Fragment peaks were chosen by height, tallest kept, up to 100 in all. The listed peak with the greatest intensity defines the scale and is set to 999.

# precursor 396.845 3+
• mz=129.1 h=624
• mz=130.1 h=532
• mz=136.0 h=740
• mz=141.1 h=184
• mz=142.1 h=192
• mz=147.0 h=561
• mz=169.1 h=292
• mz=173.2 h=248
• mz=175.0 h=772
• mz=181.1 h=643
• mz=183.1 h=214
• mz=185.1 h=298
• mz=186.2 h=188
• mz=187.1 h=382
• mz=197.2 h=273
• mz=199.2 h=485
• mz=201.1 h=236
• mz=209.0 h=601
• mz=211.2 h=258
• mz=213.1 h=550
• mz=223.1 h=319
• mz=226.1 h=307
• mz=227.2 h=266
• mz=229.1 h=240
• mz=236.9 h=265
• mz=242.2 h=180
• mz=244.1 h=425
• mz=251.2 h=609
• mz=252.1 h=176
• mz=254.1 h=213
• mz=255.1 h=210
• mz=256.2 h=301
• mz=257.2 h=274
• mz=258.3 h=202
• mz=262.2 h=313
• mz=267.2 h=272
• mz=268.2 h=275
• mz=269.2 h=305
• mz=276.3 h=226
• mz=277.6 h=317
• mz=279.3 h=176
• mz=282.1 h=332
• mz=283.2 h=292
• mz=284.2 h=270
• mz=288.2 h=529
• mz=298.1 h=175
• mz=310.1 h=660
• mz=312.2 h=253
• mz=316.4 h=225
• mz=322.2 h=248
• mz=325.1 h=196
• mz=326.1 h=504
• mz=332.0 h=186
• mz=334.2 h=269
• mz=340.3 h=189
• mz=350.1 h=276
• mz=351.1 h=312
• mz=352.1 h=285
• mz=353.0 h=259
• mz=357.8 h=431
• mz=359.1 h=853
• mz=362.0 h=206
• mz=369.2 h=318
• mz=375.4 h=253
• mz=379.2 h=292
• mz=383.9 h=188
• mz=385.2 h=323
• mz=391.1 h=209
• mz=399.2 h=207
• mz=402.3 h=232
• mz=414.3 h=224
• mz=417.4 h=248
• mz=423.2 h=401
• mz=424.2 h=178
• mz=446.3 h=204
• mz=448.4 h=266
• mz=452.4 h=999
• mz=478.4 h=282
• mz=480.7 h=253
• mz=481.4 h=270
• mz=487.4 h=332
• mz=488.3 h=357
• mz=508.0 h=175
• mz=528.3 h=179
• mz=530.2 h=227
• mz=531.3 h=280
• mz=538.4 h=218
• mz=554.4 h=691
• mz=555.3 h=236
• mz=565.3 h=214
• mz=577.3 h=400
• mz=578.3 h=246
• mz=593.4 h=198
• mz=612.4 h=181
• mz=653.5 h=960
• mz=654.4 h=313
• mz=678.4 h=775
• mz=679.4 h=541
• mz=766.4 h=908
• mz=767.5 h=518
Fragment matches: 175.0 [y1], 322.2 [y2], 554.4 [y4], 351.1 [y5++], 452.4 [y7++], 538.4 [y9++], 385.2 [b4], 508.0 [b9++], 197.2 [b2-H2O], 268.2 [b3-H2O], 187.1 [a2], 391.1 [precursor-H2O+++], 555.3 [y4 M+1]
Likeliest peptide: LTAVCM[Oxidation]ECFR, 99%
Cleavages seen: 7 of 9 | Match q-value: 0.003

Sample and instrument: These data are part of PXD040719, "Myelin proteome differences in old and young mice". The sample material stems from Mus musculus. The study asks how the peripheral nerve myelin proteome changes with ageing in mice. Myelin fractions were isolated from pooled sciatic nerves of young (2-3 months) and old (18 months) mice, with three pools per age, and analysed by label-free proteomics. Experimental condition: strain: C57BL/6J; material: sciatic nerve myelin fraction (pooled nerves); extract: myelin isolated by sucrose gradient ultracentrifugation. Digestion enzyme: trypsin. MS2 spectra: HCD, acquired on Orbitrap Fusion Lumos. Fragment m/z values are accurate only to about 0.5.